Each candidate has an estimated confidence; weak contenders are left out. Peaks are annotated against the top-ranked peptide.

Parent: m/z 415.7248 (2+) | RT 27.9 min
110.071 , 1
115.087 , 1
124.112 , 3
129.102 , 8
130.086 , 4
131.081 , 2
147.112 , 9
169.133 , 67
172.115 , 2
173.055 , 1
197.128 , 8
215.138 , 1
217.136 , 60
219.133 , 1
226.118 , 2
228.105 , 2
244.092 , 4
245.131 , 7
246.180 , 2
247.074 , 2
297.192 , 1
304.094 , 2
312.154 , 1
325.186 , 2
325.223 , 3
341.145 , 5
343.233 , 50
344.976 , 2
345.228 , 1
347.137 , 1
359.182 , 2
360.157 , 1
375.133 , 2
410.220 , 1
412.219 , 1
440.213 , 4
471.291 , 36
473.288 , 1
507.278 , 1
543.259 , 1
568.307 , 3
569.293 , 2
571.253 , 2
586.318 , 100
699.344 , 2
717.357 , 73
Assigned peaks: 147.112 [y1+], 246.180 [y2+], 343.233 [y3+], 471.291 [y5+], 586.318 [y6+], 717.357 [y7+], 359.182 [y7++], 245.131 [b2+], 360.157 [b3+], 129.102 [y1-H2O+], 130.086 [y1-NH3+], 325.223 [y3-H2O+], 568.307 [y6-H2O+], 569.293 [y6-NH3+], 699.344 [y7-H2O+], 217.136 [a2+], 169.133 [int. PV-CO], 173.055 [int. DG], 197.128 [int. PV], 226.118 [int. GAP], 244.092 [int. DGA], 247.074 [int. MD], 304.094 [int. MDG], 325.186 [int. GAPV], 341.145 [int. DGAP], 375.133 [int. MDGA]
Top hit: IMDGAPVK
Confidence in the match: 0.99
PTMs: none; Calculated mass: 829.4368 Da; Cleavages seen: 6 of 7; Taxon: Homo sapiens; Stretches of unproven order: G4-A5

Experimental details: In terms of species, the sample is from Homo sapiens. Fragmentation technique: HCD.